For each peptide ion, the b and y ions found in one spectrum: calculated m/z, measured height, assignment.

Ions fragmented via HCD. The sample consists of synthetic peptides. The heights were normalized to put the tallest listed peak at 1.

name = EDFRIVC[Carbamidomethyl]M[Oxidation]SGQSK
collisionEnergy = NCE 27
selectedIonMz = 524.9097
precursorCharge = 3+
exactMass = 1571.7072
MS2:
147.113/0.125(y1) 234.145/0.200(y2) 245.077/0.075(b2)
253.632/0.025(y5 2+) 327.150/0.088(y6 2+) 331.169/0.038(b5 2+)
362.203/0.038(y3) 407.165/0.438(y7 2+) 419.225/0.400(y4)
456.699/0.088(y8 2+) 460.718/0.025(b7 2+) 506.257/1.000(y5)
513.241/0.062(y9 2+) 548.246/0.062(b4) 591.292/0.225(y10 2+)
653.292/0.688(y6) 661.330/0.150(b5) 664.826/0.562(y11 2+)
722.340/0.275(y12 2+) 760.399/0.150(b6) 813.323/0.925(y7)
912.391/0.088(y8) 920.429/0.050(b7)

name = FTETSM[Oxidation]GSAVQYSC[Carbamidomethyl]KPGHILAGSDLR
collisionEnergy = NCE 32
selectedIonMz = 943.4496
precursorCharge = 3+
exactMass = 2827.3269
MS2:
175.119/0.110(y1) 249.123/0.230(b2) 288.203/1.000(y2)
378.166/0.060(b3) 479.214/0.070(b4) 519.788/0.040(y10 2+)
547.283/0.160(y5) 568.315/0.040(y11 2+) 618.321/0.160(y6)
632.362/0.070(y12 2+) 712.377/0.070(y13 2+) 731.405/0.310(y7)
755.893/0.160(y14 2+) 837.425/0.170(y15 2+) 844.489/0.180(y8)
901.454/0.150(y16 2+) 950.989/0.200(y17 2+) 981.548/0.040(y9)
986.507/0.200(y18 2+) 1030.023/0.070(y19 2+) 1038.569/0.080(y10)
1058.534/0.340(y20 2+) 1132.052/0.070(y21 2+) 1135.622/0.800(y11)
1175.568/0.140(y22 2+) 1226.091/0.070(y23 2+) 1263.717/0.090(y12)
1290.613/0.060(y24 2+) 1423.747/0.050(y13) 1510.779/0.120(y14)
1673.843/0.060(y15)

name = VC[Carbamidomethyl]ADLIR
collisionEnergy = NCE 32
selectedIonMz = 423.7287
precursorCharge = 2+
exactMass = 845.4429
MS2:
175.119/0.230(y1) 260.106/0.130(b2) 288.203/0.070(y2)
374.195/0.080(y6 2+) 401.287/0.440(y3) 516.314/0.310(y4)
587.351/1.000(y5) 747.382/0.790(y6)

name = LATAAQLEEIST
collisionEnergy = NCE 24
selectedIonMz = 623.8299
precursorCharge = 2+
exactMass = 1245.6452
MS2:
120.066/0.380(y1) 185.128/0.270(b2) 207.098/1.000(y2)
286.176/0.150(b3) 320.182/0.070(y3) 357.213/0.100(b4)
428.250/0.140(b5) 449.224/0.050(y4) 556.309/0.220(b6)
578.267/0.060(y5) 669.393/0.180(b7) 691.351/0.080(y6)
798.436/0.150(b8) 819.409/0.040(y7) 890.447/0.030(y8)
927.478/0.580(b9) 1040.562/0.290(b10) 1127.594/0.070(b11)

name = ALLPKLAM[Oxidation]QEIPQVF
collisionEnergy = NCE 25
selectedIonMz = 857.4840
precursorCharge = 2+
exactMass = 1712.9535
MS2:
166.086/0.010(y1) 185.128/0.040(b2) 265.155/0.040(y2)
298.213/0.040(b3) 393.213/0.020(y3) 490.266/1.000(y4)
556.313/0.110(b10 2+) 603.350/0.030(y5) 612.855/0.060(b11 2+)
636.444/0.020(b6) 661.381/0.020(b12 2+) 707.481/0.020(b7)
708.881/0.040(y12 2+) 725.410/0.020(b13 2+) 774.945/0.090(b14 2+)
854.517/0.020(b8) 982.575/0.010(b9) 1111.618/0.080(b10)
1224.702/0.680(b11) 1416.755/0.020(y12) 1449.813/0.010(b13)

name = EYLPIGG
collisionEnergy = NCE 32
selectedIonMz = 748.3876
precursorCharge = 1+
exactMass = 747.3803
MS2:
246.145/0.120(y3) 293.113/0.280(b2) 343.198/1.000(y4)
406.197/0.040(b3) 456.282/0.100(y5) 503.250/0.050(b4)

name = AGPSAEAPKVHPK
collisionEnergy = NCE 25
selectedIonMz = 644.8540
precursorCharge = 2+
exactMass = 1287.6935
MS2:
244.166/0.670(y2) 313.151/0.030(b4) 381.224/0.120(y3)
384.188/0.150(b5) 488.782/0.070(y9 2+) 513.230/0.130(b6)
523.275/0.030(b11 2+) 580.825/1.000(y11 2+) 584.267/0.170(b7)
609.336/0.230(y12 2+) 705.441/0.490(y6) 776.478/0.360(y7)
905.520/0.420(y8) 908.484/0.150(b10) 976.557/0.140(y9)
1045.542/0.660(b11) 1063.589/0.080(y10)

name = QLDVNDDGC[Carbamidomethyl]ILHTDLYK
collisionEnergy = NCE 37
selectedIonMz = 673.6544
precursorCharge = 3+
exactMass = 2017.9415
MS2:
147.113/1.000(y1) 242.150/0.203(b2) 310.176/0.848(y2)
357.177/0.169(b3) 388.701/0.169(y6 2+) 423.260/0.390(y3)
445.243/0.068(y7 2+) 456.245/0.034(b4) 501.785/0.051(y8 2+)
538.287/0.322(y4) 581.800/0.051(y9 2+) 610.311/0.186(y10 2+)
639.335/0.712(y5) 667.824/0.119(y11 2+) 725.338/0.119(y12 2+)
776.394/1.000(y6) 889.478/0.661(y7) 1002.562/0.220(y8)
1162.593/0.068(y9) 1219.614/0.136(y10) 1334.641/0.085(y11)
1449.668/0.051(y12) 1563.711/0.034(y13)

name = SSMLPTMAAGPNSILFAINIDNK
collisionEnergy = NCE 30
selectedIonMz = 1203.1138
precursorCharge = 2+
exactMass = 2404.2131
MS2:
147.113/0.031(y1) 261.156/0.418(y2) 306.112/0.694(b3)
376.183/0.459(y3) 419.196/0.255(b4) 489.267/0.255(y4)
516.249/0.031(b5) 603.310/1.000(y5) 716.394/0.500(y6)
748.337/0.061(b7) 787.431/0.643(y7) 819.374/0.122(b8)
890.411/0.061(b9) 934.499/0.541(y8) 994.019/0.265(y19 2+)
1047.583/0.602(y9) 1160.667/0.102(y10) 1458.795/0.347(y13)
1515.817/0.704(y14) 1586.854/0.367(y15) 1657.891/0.194(y16)
1987.032/0.092(y19)

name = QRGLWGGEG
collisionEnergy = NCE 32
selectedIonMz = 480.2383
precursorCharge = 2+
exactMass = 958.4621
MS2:
205.082/0.067(y2) 262.103/0.067(y3) 285.167/0.089(b2)
319.125/0.044(y4) 342.188/0.067(b3) 349.690/0.122(b6 2+)
378.201/0.078(b7 2+) 442.722/0.033(b8 2+) 455.272/0.322(b4)
505.204/0.033(y5) 641.352/0.533(b5) 698.373/0.422(b6)
755.395/1.000(b7) 831.411/0.033(y8) 884.437/0.044(b8)

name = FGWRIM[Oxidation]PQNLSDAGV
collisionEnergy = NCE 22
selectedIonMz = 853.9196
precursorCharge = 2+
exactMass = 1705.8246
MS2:
118.086/0.020(y1) 175.108/0.040(y2) 246.145/0.100(y3)
361.172/0.100(y4) 448.204/0.250(y5) 547.278/0.040(b4)
561.288/0.090(y6) 573.779/0.060(b9 2+) 630.321/0.190(b10 2+)
660.362/0.090(b5) 673.837/0.130(b11 2+) 675.331/0.070(y7)
731.351/0.580(b12 2+) 751.875/0.040(y13 2+) 766.869/1.000(b13 2+)
795.380/0.560(b14 2+) 807.397/0.810(b6) 900.442/0.540(y9)
1032.508/0.110(b8) 1047.478/0.040(y10) 1146.551/0.110(b9)
1160.562/0.030(y11) 1259.635/0.260(b10) 1316.663/0.020(y12)
1346.667/0.110(b11) 1461.694/0.040(b12)